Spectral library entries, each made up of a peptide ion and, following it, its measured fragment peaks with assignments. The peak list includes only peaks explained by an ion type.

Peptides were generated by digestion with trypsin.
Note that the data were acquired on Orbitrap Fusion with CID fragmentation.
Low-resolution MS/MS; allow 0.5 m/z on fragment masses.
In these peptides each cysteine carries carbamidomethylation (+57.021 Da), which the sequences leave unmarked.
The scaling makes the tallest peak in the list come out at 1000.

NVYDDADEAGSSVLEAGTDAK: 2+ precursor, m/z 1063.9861
1751.81   81 = y18 isotope
1750.71   141 = y18
1637.76   147 = b16 isotope
1636.73   141 = b16
1635.60   52 = y17
1618.68   94 = b16-H2O or y17-NH3
1566.65   56 = b15 isotope
1565.72   135 = b15
1521.67   51 = y16 isotope
1520.81   126 = y16
1450.76   192 = y15 isotope
1449.74   331 = y15
1432.56   52 = y15-NH3
1418.60   118 = b14-H2O
1334.73   176 = y14
1323.55   122 = b13
1206.61   312 = y13 isotope
1205.62   339 = y13
1137.41   203 = b11
1135.54   397 = y12 isotope
1134.54   1000 = y12
1119.32   64 = b11-H2O
1116.73   68 = y12-H2O
1077.56   185 = y11
1050.33   60 = b10
1007.27   235 = y20 2+
993.28   171 = b9
990.52   156 = y10
977.23   104 = b9-NH3 isotope
976.35   179 = b9-NH3
957.52   640 = y19 2+
922.31   210 = b8
903.55   237 = y9
805.41   274 = y8 isotope
804.52   437 = y8
787.43   62 = y8-NH3
776.42   59 = b7-NH3
775.37   55 = b7-H2O
692.44   93 = y7 isotope
691.41   521 = y7
673.48   64 = y7-H2O
563.27   136 = y6 isotope
562.31   407 = y6
545.27   85 = y6-NH3
491.38   275 = y5
377.23   77 = b3
P(correct): 0.99

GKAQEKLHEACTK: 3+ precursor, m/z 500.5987
756.53   31 = b7 isotope
755.45   57 = b7
746.21   24 = y6 isotope
745.36   100 = y6
658.02   1000 = y11 2+
649.27   98 = y11-NH3 2+ or y11-H2O 2+
609.17   53 = y5 isotope
608.17   191 = y5
558.31   123 = y9 2+
494.60   104 = precursor-H2O 3+
481.83   196 = y12 3+
479.08   98 = y4
446.76   113 = b8 2+
373.37   191 = y6 2+
257.09   24 = b3
186.05   72 = b2
P(correct): 0.99

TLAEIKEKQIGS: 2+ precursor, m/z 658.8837
1102.50   157 = y10
1041.68   135 = b9
913.72   108 = b8
903.50   92 = y8 isotope
902.57   182 = y8
790.42   91 = y7 isotope
789.46   385 = y7
785.37   92 = b7
650.33   359 = precursor-H2O 2+
551.98   1000 = y10 2+
532.38   111 = y5
528.32   82 = b5
500.42   77 = a5
416.25   68 = b4 isotope
415.34   190 = b4
404.30   64 = y4
397.29   88 = b4-H2O
276.04   78 = y3
215.10   131 = b2
P(correct): 0.99

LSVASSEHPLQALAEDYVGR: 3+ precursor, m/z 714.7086
1220.70   124 = b12
1015.14   88 = y19 2+
993.56   82 = y9
971.63   442 = y18 2+
956.20   115 = b18 2+
922.22   1000 = y17 2+
906.62   117 = b17 2+
886.54   502 = y16 2+
843.23   154 = y15 2+
825.20   151 = b16 2+
810.46   214 = y7 isotope
809.42   821 = y7
792.33   78 = y7-NH3
767.42   74 = b15 2+
739.24   167 = y6 isotope
738.37   754 = y6
734.96   107 = y13 2+
703.19   839 = b14 2+
674.22   100 = b7
667.54   518 = b13 2+
666.41   96 = y12 2+
658.44   348 = b13-H2O 2+
611.06   724 = b12 2+
609.37   310 = y5
591.39   92 = y5-H2O or y16 3+
561.29   120 = y10 2+
494.28   184 = y4
282.19   94 = b3-H2O
P(correct): 0.99

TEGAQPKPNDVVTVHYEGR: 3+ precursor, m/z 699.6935
1437.83   47 = b14 isotope
1436.83   61 = b14
1386.79   41 = y12 isotope
1385.61   56 = y12
1236.57   75 = b12
1138.47   68 = b11 isotope
1137.51   93 = b11
1039.47   125 = b10 isotope
1038.52   180 = b10
961.50   85 = y8 isotope
960.49   236 = y8
934.12   560 = y17 2+
870.15   44 = y15 2+
862.42   492 = y7 isotope
861.45   706 = y7
806.22   667 = y14 2+
787.60   140 = b15 2+
761.32   143 = y6 isotope
760.43   230 = y6
757.34   44 = y13 2+
669.22   82 = b13 2+
662.31   345 = y5 isotope
661.21   1000 = y5
623.24   322 = y17 3+
569.50   205 = b11 2+
530.42   314 = y9 2+
525.31   208 = y4 isotope
524.29   497 = y4
519.92   88 = b10 2+
487.18   168 = b5
469.21   190 = b5-H2O
380.93   84 = y6 2+
361.18   87 = y3
359.23   76 = b4
331.34   209 = y5 2+
288.19   55 = b3
232.05   118 = y2
231.15   65 = b2
P(correct): 0.99

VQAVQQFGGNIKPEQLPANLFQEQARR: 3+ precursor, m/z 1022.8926
1420.21   290 = y25 2+
1335.49   913 = y23 2+
1271.28   585 = y22 2+
1207.29   521 = y21 2+
1142.56   310 = b11
1133.72   1000 = y20 2+
963.18   274 = y16 2+
899.26   746 = y15 2+
812.99   201 = b15 2+
801.56   191 = b7
786.40   373 = y13 2+
665.54   759 = y11 2+
636.06   132 = b12 2+
P(correct): 0.99